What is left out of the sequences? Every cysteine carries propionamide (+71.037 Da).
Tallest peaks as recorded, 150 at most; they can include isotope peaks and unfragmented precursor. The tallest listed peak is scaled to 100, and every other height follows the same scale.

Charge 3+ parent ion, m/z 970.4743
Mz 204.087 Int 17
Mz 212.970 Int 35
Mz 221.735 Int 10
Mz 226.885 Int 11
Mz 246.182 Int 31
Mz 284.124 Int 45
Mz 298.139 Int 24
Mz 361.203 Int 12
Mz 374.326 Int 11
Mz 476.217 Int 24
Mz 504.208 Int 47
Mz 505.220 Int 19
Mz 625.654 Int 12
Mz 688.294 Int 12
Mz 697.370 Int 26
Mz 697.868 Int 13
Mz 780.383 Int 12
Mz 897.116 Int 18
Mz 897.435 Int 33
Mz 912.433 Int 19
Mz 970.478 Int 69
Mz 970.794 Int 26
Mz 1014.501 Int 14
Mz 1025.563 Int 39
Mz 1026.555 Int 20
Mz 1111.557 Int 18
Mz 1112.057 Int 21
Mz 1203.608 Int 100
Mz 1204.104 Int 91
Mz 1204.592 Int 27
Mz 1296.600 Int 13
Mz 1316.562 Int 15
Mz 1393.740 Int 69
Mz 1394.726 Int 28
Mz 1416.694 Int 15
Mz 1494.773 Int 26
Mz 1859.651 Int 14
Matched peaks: 246.182 -> y2 | 361.203 -> y3 | 1025.563 -> y9 | 1393.740 -> y13 | 697.370 -> y13 2+ | 1494.773 -> y14 | 1111.557 -> y21 2+ | 1203.608 -> y23 2+ | 897.116 -> y26 3+ | 504.208 -> b5 | 688.294 -> b7 | 1316.562 -> b13 | 476.217 -> a5 | 970.478 -> parent 3+ | 284.124 -> internal PGE | 298.139 -> internal PEA | 697.868 -> y13 2+ 13C | 1112.057 -> y21 2+ 13C | 1204.104 -> y23 2+ 13C
Likeliest peptide: YGPGEPSPDSETVVTPEAAPEKNPVDVK (prob. 0.90)
Theoretical neutral mass: 2908.3978 Da; Mass error: +1.1 ppm; Intensity explained: 68%; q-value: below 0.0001; Species: Bos taurus; Precursor neutral mass: 2908.401 Da

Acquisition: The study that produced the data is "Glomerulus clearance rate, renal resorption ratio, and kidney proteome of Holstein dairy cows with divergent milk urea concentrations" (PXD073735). The sample originates from Bos taurus. The sample: strain: German Holstein; material: kidney cortex and medulla; medium: total mixed ration, 15% crude protein. The peptides come from proteins digested with trypsin. MS instrument: Q Exactive HF.